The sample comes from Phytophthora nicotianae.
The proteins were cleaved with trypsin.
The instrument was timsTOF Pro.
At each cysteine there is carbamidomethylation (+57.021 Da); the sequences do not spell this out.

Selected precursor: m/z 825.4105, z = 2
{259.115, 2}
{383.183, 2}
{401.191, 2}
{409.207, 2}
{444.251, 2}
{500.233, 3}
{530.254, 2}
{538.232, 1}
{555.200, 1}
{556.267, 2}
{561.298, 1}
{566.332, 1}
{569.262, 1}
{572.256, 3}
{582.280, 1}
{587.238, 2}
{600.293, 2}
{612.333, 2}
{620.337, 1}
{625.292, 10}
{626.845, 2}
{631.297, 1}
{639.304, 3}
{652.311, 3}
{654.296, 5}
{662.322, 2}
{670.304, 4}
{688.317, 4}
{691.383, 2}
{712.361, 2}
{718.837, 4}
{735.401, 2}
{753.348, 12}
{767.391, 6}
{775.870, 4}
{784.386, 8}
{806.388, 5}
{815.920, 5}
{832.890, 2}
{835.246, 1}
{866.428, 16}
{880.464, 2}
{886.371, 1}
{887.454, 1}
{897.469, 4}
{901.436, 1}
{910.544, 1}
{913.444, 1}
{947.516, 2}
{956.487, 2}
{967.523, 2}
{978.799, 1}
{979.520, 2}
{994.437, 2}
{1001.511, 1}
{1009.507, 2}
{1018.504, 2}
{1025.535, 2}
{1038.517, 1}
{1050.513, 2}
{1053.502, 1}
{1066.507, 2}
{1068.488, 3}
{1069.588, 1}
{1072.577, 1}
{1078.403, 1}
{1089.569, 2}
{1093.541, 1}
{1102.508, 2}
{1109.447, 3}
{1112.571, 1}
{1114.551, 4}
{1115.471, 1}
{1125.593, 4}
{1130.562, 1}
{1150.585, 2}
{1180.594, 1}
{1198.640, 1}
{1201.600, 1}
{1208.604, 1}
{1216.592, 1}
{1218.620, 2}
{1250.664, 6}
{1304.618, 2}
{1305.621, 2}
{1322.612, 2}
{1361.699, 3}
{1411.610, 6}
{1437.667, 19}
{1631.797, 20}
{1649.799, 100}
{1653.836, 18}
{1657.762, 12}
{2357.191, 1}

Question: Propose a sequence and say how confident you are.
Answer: VLDGN(deam)GNIIQSEFDK
Conf.: highly likely, 95%

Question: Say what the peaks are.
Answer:
ion	m/z
y3 +FDK	409.207
y5 +SE	625.292
y6 +Q	753.348
y7 +I	866.428
y8 +I	979.520
y9 +N	1093.541
y10 +G	1150.585
y12 +GN(deam)	1322.612
y13 +D	1437.667
y14++ +L	775.870
b5	500.233
b8 +GNI	784.386
b9 +I	897.469
b10 +Q	1025.535
b11 +S	1112.571
y12-H2O	1304.618
y12-NH3	1305.621
parent	1649.799

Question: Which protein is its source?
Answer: Calcium-transporting ATPase (AM587_10007130, A0A0W8DZR8), residues 686 to 700 (other genes whose proteins hold it: 2).